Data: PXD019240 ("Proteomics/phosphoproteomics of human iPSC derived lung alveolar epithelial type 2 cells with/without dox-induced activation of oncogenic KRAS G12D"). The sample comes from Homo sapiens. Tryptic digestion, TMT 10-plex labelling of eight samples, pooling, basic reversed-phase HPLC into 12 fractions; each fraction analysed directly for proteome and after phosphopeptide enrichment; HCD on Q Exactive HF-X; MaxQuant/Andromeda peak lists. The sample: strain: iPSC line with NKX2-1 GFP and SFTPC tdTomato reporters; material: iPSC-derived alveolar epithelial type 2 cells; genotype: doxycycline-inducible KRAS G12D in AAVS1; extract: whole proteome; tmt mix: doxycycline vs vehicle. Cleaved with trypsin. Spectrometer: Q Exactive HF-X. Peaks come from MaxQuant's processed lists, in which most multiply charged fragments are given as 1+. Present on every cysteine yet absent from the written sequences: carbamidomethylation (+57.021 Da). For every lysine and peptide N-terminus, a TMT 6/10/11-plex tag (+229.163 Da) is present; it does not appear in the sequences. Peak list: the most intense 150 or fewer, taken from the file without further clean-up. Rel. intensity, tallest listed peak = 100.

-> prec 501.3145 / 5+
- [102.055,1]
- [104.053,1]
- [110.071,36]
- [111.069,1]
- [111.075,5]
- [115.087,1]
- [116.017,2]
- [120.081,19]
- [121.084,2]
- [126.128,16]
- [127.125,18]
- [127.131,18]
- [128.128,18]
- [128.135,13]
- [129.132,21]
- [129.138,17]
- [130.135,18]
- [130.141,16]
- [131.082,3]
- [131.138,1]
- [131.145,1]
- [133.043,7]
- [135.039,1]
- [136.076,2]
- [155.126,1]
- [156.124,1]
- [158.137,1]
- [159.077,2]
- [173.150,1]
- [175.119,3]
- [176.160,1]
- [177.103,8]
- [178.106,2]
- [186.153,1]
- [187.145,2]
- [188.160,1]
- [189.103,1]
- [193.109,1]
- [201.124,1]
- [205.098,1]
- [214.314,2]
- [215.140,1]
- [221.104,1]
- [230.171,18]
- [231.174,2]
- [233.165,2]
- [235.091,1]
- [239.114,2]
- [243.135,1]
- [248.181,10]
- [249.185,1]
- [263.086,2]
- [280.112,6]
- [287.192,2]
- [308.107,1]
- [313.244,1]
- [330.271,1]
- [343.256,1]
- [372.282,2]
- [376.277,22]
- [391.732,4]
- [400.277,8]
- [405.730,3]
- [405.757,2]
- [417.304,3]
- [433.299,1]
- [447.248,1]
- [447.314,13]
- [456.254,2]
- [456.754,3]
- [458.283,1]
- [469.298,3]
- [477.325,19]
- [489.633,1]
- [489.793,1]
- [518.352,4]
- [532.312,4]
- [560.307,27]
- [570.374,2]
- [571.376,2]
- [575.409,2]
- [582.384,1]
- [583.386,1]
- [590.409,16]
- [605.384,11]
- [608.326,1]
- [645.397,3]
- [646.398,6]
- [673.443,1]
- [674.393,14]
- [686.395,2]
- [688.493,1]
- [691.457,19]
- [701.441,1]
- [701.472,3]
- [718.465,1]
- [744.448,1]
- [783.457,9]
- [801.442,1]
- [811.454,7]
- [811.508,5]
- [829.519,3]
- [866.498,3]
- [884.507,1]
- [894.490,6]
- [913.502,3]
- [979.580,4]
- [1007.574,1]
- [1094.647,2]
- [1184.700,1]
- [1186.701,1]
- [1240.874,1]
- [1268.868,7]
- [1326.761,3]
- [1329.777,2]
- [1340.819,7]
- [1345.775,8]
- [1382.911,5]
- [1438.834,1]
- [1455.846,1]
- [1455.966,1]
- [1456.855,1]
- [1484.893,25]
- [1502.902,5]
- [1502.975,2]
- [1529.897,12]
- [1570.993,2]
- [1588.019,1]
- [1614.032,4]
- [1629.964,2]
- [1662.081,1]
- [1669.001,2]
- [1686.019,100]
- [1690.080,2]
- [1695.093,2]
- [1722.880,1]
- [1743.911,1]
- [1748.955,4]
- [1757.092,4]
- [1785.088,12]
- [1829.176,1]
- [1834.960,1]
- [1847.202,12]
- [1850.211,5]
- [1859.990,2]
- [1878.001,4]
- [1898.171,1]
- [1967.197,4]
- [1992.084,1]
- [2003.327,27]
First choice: GKGPLKNTSDVISAAK [0.99]
Formula: C100[13C]16H200N24[15N]4O31; Theoretical neutral mass: 2501.5352 Da; Precursor error: +0.3 ppm; Explained intensity: 44%; Bonds covered: 11 of 15; Species: Homo sapiens; Order not fixed by the main ion series: K2-G3, P4-K6, T8-S9
Fragment annotation:
126.128	reporter ion
127.125	reporter ion
127.131	reporter ion
128.128	reporter ion
128.135	reporter ion
129.132	reporter ion
129.138	reporter ion
130.135	reporter ion
130.141	reporter ion
131.138	reporter ion
131.145	reporter ion
230.171	cleaved tag
231.174	cleaved tag M+1
287.192	b1+
376.277	y1+
447.314	y2+
518.352	y3+
605.384	y4+
701.441	y5-NH3+
701.472	b3+
718.465	y5+
1240.874	a6+
1268.868	b6+
1382.911	b7+
1570.993	b9+
1669.001	b10-NH3+
1686.019	b10+
1757.092	a11+
1785.088	b11+
1898.171	b12+
1967.197	b13-H2O+